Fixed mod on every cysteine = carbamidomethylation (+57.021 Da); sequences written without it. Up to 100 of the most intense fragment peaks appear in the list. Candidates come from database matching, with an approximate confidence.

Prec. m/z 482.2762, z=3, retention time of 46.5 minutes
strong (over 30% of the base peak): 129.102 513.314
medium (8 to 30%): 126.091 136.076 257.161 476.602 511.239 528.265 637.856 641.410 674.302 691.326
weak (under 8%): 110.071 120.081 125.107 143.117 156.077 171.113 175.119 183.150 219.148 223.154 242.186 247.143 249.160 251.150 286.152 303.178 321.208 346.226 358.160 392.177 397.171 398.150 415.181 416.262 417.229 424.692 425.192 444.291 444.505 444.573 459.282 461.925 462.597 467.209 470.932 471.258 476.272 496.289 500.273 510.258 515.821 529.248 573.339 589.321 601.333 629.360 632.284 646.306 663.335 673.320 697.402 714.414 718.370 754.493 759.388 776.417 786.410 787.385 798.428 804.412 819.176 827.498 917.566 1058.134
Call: (+42.01)-KEDLYLKPIQR
Match confidence: very strong
Modified residues: acetylation on the N-terminus
Precursor mass error: -1.2 ppm
Intensity explained: 65%
Backbone bonds with an ion: 10 of 10
Observed mass: 1443.807 Da
Labelled peaks: 513.314 y4; 257.161 y4^2; 476.602 prec-NH3^3; 674.302 b5-NH3; 641.410 y5; 691.326 b5; 136.076 Y immonium; 528.265 b4; 637.856 y10^2; 511.239 b4-NH3; 416.262 y3; 754.493 y6; 804.412 b6; 415.181 b3; 175.119 y1; 321.208 y5^2; 573.339 y9^2; 663.335 a5; 787.385 b6-NH3; 242.186 internal LK; 776.417 a6; 496.289 y4-NH3; 303.178 y2; 515.821 y8^2; 358.160 internal EDL; 171.113 b1; 673.320 b5-H2O; 500.273 a4; 476.272 prec-H2O^3; 286.152 y2-NH3; 459.282 y7^2; 917.566 y7; 397.171 b3-H2O; 786.410 b6-H2O; 143.117 a1; 510.258 b4-H2O

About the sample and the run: Taxon: Homo sapiens. Digest: trypsin. Fragment ions were generated by HCD.